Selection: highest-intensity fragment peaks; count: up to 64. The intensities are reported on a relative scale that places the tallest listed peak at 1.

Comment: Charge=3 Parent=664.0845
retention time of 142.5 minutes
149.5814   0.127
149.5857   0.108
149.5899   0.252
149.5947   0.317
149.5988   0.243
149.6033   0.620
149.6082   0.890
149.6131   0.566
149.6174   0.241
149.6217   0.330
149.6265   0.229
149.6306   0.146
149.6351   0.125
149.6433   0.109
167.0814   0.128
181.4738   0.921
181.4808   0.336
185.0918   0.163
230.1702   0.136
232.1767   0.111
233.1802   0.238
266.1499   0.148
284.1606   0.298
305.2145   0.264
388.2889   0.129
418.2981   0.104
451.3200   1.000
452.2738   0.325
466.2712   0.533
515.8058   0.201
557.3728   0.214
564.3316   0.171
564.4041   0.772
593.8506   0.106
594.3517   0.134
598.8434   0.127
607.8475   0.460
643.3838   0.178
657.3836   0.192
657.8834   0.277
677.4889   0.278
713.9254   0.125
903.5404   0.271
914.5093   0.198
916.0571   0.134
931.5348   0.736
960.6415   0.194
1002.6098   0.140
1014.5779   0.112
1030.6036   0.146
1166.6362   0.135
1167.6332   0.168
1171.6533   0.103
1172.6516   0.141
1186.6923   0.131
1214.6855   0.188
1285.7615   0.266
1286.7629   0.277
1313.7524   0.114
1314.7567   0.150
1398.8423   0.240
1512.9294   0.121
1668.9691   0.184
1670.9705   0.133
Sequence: [TMTpro]-RLPMEVPSVILK[TMTpro], probability 98%
Modified residues: a TMTpro tag on the N-terminus and a TMTpro tag on K12; Error: +0.5 ppm; Intensity explained: 49%; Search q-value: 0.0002; Taxon: Mus musculus; Residues the ladder does not order: R1-E5
Fragment annotation: 451.3200 is y1, 564.4041 is y2, 677.4889 is y3, 960.6415 is y6, 931.5348 is b5, 466.2712 is b5++, 1030.6036 is b6, 515.8058 is b6++, 564.3316 is b7++, 1214.6855 is b8, 607.8475 is b8++, 1313.7524 is b9, 657.3836 is b9++, 713.9254 is b10++, 1398.8423 is y10-H2O, 557.3728 is b2-NH3, 914.5093 is b5-NH3, 598.8434 is b8-H2O++, 903.5404 is a5, 1002.6098 is a6, 1186.6923 is a8, 1285.7615 is a9, 266.1499 is internal VPS-H2O, 284.1606 is internal VPS, 305.2145 is tag ion, 657.8834 is b9++ isotope, 1286.7629 is a9 isotope, 1314.7567 is b9 isotope

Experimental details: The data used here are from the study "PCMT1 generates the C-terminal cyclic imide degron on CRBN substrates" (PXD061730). Species in the dataset: Homo sapiens and Mus musculus. Sample details: run type: fraction series; material: hippocampus; tmt channels: wild type and Crbn knockout mice (4 each); fraction: 10. Proteins were digested with trypsin. Instrument used: Orbitrap Eclipse. Fragmentation used: HCD.